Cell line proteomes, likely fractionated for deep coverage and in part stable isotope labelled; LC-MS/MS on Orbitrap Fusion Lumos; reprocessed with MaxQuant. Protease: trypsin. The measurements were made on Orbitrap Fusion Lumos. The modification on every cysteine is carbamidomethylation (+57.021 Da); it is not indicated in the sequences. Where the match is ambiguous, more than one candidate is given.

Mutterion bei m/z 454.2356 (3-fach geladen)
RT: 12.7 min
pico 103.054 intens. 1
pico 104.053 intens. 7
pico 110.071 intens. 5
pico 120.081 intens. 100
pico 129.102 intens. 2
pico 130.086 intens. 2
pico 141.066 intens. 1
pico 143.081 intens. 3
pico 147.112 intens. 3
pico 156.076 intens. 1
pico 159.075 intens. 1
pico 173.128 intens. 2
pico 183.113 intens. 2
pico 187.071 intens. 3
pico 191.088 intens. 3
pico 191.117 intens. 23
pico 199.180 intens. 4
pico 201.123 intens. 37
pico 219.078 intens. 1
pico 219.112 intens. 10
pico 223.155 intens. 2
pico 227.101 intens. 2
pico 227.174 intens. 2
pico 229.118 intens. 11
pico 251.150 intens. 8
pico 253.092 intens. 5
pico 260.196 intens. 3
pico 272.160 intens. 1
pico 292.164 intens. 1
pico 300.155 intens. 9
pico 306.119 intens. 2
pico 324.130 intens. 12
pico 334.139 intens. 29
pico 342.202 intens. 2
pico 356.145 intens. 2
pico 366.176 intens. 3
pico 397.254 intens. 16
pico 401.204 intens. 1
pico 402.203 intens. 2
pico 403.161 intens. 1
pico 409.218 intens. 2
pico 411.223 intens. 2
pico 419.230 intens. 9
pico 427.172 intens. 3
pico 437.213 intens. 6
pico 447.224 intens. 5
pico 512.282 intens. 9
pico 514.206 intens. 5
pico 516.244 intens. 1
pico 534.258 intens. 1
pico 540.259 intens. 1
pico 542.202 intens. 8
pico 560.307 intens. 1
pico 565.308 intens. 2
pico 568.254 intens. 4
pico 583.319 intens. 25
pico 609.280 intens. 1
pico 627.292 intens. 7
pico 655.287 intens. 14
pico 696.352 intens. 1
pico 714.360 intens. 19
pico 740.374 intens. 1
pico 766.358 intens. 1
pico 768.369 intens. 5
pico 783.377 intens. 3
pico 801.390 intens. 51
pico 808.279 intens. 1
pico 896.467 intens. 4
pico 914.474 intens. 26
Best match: FADILSMADHLK, very high
Modified residues: none
Monoisotopic mass: 1359.6857 Da
Precursor error: -0.5 ppm
Intensity explained: 85%
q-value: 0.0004
Observed mass: 1359.685 Da
Order not shown by the fragments: F1-A2
Annotation: 147.112 -> y1, 260.196 -> y2, 397.254 -> y3, 512.282 -> y4, 583.319 -> y5, 292.164 -> y5++, 714.360 -> y6, 801.390 -> y7, 914.474 -> y8, 219.112 -> b2, 334.139 -> b3, 447.224 -> b4, 560.307 -> b5, 129.102 -> y1-H2O, 130.086 -> y1-NH3, 565.308 -> y5-H2O, 696.352 -> y6-H2O, 783.377 -> y7-H2O, 896.467 -> y8-H2O, 191.117 -> a2, 419.230 -> a4, 159.075 -> AD-CO internal, 173.128 -> LS-CO internal, 183.113 -> LS-H2O internal, 187.071 -> AD internal, 199.180 -> IL-CO internal, 201.123 -> LS internal, 219.078 -> SM internal, 223.155 -> HL-CO internal, 227.174 -> IL internal, 229.118 -> DI internal, 251.150 -> HL internal, 253.092 -> DH internal, 300.155 -> ADI internal, 324.130 -> ADH internal, 342.202 -> DIL internal, 366.176 -> DHL internal, 437.213 -> ADHL internal, 104.053 -> immonium M, 110.071 -> immonium H, 120.081 -> immonium F